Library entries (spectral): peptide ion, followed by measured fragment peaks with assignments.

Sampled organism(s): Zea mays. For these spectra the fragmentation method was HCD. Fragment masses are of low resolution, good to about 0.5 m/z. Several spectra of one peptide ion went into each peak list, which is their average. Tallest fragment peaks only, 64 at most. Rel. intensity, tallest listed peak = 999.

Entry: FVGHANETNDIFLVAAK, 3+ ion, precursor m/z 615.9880
129.5 252
130.3 107
136.1 176
137.2 112
147.2 256 y1
175.1 162
185.2 156
187.2 107
191.1 135
195.2 131
201.2 108 y2-NH3
215.2 436
218.2 212 y2
219.2 473 a2
220.2 107
233.2 374
243.2 555
261.2 311
284.2 99
289.3 408 y3
360.3 126
371.3 110 y4-NH3
388.3 395 y4
390.3 213
403.4 120
431.4 116
454.3 114
474.4 101
475.4 107
484.4 99 y5-NH3 or a5
489.4 101
501.4 335 y5
502.4 149 y5 isotope
509.3 107
512.3 152 b5
516.4 102
543.4 147 b10++
600.4 119
626.4 113 b6
630.5 290 y6-H2O
631.5 101
648.5 999 y6
649.5 278 y6 isotope
696.5 100
729.6 634
730.5 183
755.5 278 b7
761.6 220 y7
822.4 110
838.5 113
839.4 196
842.6 266
856.5 121 b8
876.6 182 y8
912.5 206
913.6 237
989.7 563
990.7 300
1011.7 120
1012.6 153
1068.5 122
1085.5 385 b10
1086.5 180 b10 isotope
1118.6 104
Probability correct: 99%

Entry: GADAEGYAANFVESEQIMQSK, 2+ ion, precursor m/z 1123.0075
129.4 350
136.0 239 Y immonium
201.2 209
234.2 356 y2
244.2 368 b3
258.2 180
301.3 154
315.2 215 b4
316.2 178
344.3 187 y3-H2O
345.2 262 y3-NH3
362.2 380 y3
373.2 240
399.2 170
433.3 233
444.3 265 b5
445.3 164
456.3 173
460.3 178
474.4 159
483.3 171 b6-H2O
493.3 706 y4
494.3 190 y4 isotope
501.3 160 b6
562.4 170
589.4 239 y5-NH3
606.4 312 y5
607.3 245
646.5 253 b7-H2O
664.5 177 b7
679.3 237
680.3 199
717.4 354 b8-H2O
734.5 266 y6
735.5 412 b8
750.3 218
751.3 387
788.2 177
863.6 198 y7
864.5 204
883.8 999
884.5 151
950.6 544 y8
951.6 304 y8 isotope
1050.5 153 b11-NH3
1061.7 164 y9-H2O
1079.6 622 y9
1080.6 356 y9 isotope
1158.4 197
1178.7 531 y10
1179.6 332 y10 isotope
1236.4 213
1285.9 162
1325.7 396 y11
1326.8 311 y11 isotope
1434.5 343
1435.3 332
1439.8 409 y12
1440.8 379 y12 isotope
1510.9 408 y13
1511.8 429 b15
1581.9 366 y14
1582.9 343 y14 isotope
1802.0 162 y16
Probability correct: 99%